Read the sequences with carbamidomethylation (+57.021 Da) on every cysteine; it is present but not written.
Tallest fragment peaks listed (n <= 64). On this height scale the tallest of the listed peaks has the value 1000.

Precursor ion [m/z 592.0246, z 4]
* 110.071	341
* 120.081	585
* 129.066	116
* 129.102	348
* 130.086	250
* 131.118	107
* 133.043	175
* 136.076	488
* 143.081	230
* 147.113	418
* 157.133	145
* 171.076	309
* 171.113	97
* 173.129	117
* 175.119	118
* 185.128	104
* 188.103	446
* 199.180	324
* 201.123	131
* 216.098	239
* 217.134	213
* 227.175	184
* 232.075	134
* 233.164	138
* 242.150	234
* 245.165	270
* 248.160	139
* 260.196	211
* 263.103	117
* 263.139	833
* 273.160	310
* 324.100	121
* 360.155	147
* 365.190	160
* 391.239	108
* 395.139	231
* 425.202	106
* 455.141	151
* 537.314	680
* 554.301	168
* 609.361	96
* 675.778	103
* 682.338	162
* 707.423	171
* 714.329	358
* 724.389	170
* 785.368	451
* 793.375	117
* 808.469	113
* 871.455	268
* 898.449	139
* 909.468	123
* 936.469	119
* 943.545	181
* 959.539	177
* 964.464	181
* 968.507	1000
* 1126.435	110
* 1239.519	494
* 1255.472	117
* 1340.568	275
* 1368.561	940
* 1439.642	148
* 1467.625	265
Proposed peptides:
#1 IGTHDGVFHCDEVLACYMLK | 95%
PTMs: only the fixed ones; Error: -0.3 ppm; Share of listed intensity explained: 44%; Measured neutral mass: 2364.069 Da
Matched peaks:
* 110.071	341 = Imm-H
* 120.081	585 = Imm-F
* 129.066	116 = ?
* 129.102	348 = y1-18
* 130.086	250 = y1-17
* 131.118	107 = ?
* 133.043	175 = Imm-C(cam)
* 136.076	488 = Imm-Y
* 143.081	230 = ?
* 147.113	418 = y1
* 157.133	145 = ?
* 171.076	309 = ?
* 171.113	97 = b2
* 173.129	117 = ?
* 175.119	118 = ?
* 185.128	104 = ?
* 188.103	446 = ?
* 199.180	324 = ?
* 201.123	131 = ?
* 216.098	239 = ?
* 217.134	213 = ?
* 227.175	184 = ?
* 232.075	134 = ?
* 233.164	138 = ?
* 242.150	234 = ?
* 245.165	270 = ?
* 248.160	139 = ?
* 260.196	211 = y2
* 263.103	117 = ?
* 263.139	833 = ?
* 273.160	310 = ?
* 324.100	121 = ?
* 360.155	147 = ?
* 365.190	160 = ?
* 391.239	108 = y3
* 395.139	231 = internal ACY
* 425.202	106 = ?
* 455.141	151 = internal CYM
* 537.314	680 = ?
* 554.301	168 = y4
* 609.361	96 = ?
* 675.778	103 = b12-18(2+)
* 682.338	162 = ?
* 707.423	171 = ?
* 714.329	358 = y5
* 724.389	170 = ?
* 785.368	451 = y6
* 793.375	117 = ?
* 808.469	113 = ?
* 871.455	268 = ?
* 898.449	139 = y7
* 909.468	123 = ?
* 936.469	119 = a9
* 943.545	181 = ?
* 959.539	177 = ?
* 964.464	181 = b9
* 968.507	1000 = ?
* 1126.435	110 = ?
* 1239.519	494 = b11
* 1255.472	117 = ?
* 1340.568	275 = a12
* 1368.561	940 = b12
* 1439.642	148 = a13
* 1467.625	265 = b13

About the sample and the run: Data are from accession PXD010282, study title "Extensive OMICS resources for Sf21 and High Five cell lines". The study covers Spodoptera frugiperda and Trichoplusia ni. Conditions of this sample: strain: Sf21; material: cells; extract: tryptic peptides, high pH reversed-phase prefractionated; method: MaxQuant Andromeda peak list, HCD FTMS. The protein sample was treated with trypsin for digestion. Multiply charged fragments may be listed at their singly charged m/z, since the data were charge-deconvoluted.